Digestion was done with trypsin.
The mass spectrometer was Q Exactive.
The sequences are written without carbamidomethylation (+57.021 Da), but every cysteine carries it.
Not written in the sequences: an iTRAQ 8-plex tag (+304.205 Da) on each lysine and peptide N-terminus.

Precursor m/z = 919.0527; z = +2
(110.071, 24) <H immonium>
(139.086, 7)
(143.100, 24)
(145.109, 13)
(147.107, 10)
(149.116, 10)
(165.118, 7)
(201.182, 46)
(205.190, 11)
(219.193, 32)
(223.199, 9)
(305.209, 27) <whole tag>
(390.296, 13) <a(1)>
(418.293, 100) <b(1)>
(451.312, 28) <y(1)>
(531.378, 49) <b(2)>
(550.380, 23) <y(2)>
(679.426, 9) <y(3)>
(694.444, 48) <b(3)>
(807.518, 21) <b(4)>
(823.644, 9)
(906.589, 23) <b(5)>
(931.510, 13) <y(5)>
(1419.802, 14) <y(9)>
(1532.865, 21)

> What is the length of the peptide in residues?
10 amino acid residues.

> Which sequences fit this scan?
IIYIVHDEVK (prob. 99%)

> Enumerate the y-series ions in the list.
y1, y2, y3, y5 and y9.

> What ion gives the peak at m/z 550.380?
The peak at m/z 550.380 is the ion y(2), which here means the last 2 residues (VK), charge 1+.

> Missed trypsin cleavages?
Zero missed sites.

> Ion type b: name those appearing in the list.
b1, b2, b3, b4 and b5.